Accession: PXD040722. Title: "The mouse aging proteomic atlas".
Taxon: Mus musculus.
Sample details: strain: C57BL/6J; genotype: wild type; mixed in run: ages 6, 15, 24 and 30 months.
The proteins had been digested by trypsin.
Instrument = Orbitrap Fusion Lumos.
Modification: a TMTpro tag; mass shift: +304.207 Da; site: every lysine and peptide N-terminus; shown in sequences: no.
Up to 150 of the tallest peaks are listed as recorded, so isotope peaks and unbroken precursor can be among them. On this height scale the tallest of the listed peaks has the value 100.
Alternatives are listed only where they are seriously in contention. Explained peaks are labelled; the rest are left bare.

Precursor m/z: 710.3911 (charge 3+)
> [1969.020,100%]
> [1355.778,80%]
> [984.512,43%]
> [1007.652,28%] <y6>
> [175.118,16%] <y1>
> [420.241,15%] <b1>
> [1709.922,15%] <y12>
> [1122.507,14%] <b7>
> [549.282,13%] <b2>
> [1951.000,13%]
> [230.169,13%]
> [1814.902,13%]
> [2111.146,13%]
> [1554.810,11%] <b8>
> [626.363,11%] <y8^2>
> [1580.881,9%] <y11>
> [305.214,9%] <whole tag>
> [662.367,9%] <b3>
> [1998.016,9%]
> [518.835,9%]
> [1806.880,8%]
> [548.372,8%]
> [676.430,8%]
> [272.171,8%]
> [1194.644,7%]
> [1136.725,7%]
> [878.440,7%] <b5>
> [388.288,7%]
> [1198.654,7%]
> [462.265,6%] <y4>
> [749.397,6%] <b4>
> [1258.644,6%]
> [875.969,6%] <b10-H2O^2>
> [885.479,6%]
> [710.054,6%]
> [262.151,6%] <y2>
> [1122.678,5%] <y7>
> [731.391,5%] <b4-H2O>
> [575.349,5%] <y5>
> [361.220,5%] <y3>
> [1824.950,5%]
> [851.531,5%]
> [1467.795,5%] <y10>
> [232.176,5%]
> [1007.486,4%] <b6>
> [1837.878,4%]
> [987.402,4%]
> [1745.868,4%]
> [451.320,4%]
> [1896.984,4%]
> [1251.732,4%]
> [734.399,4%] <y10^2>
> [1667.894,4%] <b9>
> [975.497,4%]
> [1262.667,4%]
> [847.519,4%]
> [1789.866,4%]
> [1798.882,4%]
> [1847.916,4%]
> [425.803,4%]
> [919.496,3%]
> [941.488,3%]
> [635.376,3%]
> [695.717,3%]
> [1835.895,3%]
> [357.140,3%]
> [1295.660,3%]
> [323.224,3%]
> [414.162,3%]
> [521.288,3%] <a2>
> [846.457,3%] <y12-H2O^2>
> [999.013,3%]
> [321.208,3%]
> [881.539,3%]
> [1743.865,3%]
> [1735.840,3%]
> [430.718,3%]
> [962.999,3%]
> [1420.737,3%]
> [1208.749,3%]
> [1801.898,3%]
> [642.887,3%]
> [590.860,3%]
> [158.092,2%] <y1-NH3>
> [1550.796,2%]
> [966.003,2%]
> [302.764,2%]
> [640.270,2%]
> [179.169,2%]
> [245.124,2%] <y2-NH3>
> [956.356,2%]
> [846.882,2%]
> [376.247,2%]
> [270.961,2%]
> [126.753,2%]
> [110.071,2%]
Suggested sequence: DELSEEDKLTVSR
Match confidence: near certain
PTMs: only the fixed ones | Formula: C78[13C]14H155N19[15N]4O33 | Monoisotopic mass: 2128.1509 Da | Precursor mass error: +0.3 ppm | Share of listed intensity explained: 31% | Bond coverage: 12 of 12 | From protein: ATP synthase F(1) complex catalytic subunit beta, mitochondrial (Atp5f1b, P56480) | Residues: 444-456 | Species: Mus musculus | Specificity: one end was not made by the enzyme | Order not shown by the fragments: none